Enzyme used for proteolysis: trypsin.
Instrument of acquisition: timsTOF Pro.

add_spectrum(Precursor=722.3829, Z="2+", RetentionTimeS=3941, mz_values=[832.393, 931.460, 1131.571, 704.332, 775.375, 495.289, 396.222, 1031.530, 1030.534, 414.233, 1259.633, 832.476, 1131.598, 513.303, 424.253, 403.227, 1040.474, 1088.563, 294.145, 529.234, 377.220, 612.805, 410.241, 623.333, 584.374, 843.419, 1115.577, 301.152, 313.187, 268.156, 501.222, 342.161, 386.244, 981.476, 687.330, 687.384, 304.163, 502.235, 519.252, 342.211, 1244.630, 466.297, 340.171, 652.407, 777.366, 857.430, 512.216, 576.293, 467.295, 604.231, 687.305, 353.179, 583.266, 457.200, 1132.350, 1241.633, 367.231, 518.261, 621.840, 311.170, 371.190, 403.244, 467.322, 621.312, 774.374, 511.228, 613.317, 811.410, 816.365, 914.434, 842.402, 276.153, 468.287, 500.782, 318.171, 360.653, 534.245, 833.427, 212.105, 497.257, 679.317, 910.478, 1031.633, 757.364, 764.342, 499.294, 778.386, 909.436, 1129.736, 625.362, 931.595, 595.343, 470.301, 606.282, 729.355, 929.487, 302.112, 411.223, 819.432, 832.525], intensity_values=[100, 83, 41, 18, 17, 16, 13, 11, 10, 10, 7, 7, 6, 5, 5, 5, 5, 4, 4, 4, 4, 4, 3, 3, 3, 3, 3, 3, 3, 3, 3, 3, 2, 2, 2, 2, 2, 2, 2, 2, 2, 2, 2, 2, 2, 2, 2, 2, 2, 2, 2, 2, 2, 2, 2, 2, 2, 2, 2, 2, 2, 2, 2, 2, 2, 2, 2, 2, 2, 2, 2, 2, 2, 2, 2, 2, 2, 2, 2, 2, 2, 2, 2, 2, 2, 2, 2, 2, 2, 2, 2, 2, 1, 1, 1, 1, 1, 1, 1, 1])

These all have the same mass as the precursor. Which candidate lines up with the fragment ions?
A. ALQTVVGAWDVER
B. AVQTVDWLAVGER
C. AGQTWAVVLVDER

A fits best. Tally of matched b and y ions: 13 for A, 2 for B and 2 for C.

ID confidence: 0.99
Fragment matches: 302.112: internal WD | 304.163: y2 | 313.187: b3 | 396.222: b4-H2O | 403.227: y3 | 414.233: b4 | 495.289: b5-H2O | 501.222: y4-NH3 | 513.303: b5 | 518.261: y4 | 595.343: b6-NH3 | 621.312: y11-H2O++ | 687.305: y5-NH3 | 704.332: y5 | 757.364: y6-H2O | 775.375: y6 | 832.393: y7 | 914.434: y8-NH3 | 931.460: y8 | 1030.534: y9 | 1031.530: y9 13C | 1131.571: y10 | 1241.633: y11-H2O | 1259.633: y11